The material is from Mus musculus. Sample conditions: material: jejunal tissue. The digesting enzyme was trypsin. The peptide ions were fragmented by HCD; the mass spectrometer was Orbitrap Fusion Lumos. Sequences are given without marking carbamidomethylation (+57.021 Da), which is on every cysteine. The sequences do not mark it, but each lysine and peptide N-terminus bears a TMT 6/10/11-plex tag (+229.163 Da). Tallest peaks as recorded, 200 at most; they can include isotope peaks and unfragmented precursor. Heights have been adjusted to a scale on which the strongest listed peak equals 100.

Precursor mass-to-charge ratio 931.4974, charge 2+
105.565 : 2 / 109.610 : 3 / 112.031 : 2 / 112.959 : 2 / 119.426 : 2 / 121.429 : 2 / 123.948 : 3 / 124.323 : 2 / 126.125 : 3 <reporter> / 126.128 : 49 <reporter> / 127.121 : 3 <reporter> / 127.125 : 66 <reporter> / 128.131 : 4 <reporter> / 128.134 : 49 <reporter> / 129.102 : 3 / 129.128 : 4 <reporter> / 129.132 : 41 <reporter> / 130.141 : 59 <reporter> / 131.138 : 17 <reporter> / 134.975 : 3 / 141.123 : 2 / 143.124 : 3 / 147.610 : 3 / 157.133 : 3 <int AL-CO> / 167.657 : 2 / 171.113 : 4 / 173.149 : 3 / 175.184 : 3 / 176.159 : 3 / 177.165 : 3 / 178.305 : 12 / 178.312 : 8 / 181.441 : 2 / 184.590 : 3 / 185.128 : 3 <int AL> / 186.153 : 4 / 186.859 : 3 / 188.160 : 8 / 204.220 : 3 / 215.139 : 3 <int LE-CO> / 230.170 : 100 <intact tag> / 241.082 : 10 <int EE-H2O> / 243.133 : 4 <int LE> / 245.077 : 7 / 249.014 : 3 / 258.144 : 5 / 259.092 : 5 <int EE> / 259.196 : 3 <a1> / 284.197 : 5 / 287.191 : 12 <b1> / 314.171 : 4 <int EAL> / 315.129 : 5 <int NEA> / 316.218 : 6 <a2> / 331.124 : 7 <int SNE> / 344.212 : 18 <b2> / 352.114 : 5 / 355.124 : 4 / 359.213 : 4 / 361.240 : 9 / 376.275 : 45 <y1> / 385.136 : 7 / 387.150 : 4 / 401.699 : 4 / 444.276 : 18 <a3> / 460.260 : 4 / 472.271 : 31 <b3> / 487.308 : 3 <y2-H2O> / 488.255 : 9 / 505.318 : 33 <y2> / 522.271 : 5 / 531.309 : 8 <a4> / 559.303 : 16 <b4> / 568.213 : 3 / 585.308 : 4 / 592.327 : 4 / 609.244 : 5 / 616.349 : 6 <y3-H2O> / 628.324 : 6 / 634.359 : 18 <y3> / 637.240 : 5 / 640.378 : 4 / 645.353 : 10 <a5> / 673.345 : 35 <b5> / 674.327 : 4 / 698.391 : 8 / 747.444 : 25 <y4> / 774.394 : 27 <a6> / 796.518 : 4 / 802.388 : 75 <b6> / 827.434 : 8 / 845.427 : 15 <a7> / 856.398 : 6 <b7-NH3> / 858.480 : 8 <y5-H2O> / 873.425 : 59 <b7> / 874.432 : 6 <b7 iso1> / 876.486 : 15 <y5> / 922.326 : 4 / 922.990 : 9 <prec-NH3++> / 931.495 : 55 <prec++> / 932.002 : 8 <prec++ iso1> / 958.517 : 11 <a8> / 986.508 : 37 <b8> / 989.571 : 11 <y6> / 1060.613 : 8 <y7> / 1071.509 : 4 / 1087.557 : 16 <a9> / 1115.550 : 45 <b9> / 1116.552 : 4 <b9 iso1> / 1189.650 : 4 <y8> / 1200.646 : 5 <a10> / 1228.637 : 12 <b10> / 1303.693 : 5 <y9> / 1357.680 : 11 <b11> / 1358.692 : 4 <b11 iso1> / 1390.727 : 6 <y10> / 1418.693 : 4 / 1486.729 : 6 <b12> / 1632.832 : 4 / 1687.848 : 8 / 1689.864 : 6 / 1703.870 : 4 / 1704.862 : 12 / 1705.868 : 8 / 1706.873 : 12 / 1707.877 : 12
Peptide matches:
  GGQSNEALELEEK (99%)
Precursor mass error: -1.7 ppm | Cleavages seen: 12 of 12 | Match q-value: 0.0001 | Protein: Small integral membrane protein 24 (Smim24, Q0VG18) | Location: 95-107